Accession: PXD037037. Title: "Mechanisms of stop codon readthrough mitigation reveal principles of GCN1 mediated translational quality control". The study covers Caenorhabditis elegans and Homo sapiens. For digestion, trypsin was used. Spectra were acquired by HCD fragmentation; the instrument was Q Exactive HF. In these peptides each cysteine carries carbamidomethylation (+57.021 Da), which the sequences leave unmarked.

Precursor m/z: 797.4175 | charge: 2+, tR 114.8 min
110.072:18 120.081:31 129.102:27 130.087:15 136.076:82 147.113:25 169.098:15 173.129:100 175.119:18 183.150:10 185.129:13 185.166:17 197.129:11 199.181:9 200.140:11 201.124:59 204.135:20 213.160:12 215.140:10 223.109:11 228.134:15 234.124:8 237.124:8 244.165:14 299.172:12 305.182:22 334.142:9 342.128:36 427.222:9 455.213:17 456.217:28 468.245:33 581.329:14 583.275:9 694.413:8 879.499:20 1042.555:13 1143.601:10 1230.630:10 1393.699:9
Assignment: TVYSTYGQLLYTGK 99%
PTMs: none
Elemental formula: C74H112N16O23
Share of listed intensity explained: 59%
Bond coverage: 11 of 13
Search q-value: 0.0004
Protein match: Epimerase domain-containing protein (perm-1, Q22090)
Order not fixed by the main ion series: T1-V2, G7-Q8
What each peak is:
129.102	y1-H2O
130.087	y1-NH3
136.076	Imm-Y
147.113	y1
173.129	a2
201.124	b2
204.135	y2
299.172	GQL internal
305.182	y3
468.245	y4
581.329	y5
694.413	y6
879.499	y8
1042.555	y9
1143.601	y10
1230.630	y11
1393.699	y12